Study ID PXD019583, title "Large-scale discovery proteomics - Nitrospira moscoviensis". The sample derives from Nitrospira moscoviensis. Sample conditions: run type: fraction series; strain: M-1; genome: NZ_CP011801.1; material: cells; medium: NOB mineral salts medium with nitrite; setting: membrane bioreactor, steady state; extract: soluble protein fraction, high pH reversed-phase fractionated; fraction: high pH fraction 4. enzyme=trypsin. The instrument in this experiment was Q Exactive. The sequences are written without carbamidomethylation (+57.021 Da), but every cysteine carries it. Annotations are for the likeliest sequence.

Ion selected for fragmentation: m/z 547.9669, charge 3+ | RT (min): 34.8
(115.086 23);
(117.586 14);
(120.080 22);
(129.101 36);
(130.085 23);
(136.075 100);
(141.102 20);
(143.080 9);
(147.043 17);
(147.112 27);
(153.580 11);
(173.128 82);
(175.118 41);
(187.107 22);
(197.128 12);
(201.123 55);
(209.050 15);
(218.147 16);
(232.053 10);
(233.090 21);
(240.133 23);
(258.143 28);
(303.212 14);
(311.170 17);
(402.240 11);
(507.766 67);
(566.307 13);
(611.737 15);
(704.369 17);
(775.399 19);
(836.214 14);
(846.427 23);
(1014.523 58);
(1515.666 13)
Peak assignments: 115.086 is internal-AA-CO, 143.080 is internal-AA, 173.128 is a2, 175.118 is y1, 187.107 is internal-VS, 201.123 is b2, 240.133 is internal-AAP, 258.143 is internal-EK, 303.212 is y2, 311.170 is internal-AAPA, 507.766 is y10(2+), 704.369 is y6, 775.399 is y7, 846.427 is y8, 1014.523 is y10
Match: SLVSVAAPAAAGQSEKR
Match probability: 0.90
Theoretical neutral mass: 1640.8846 Da
Precursor mass error: -3.5 ppm
Intensity explained: 55%
Bond coverage: 7 of 16
Organism: Nitrospira moscoviensis
Measured neutral mass: 1640.879 Da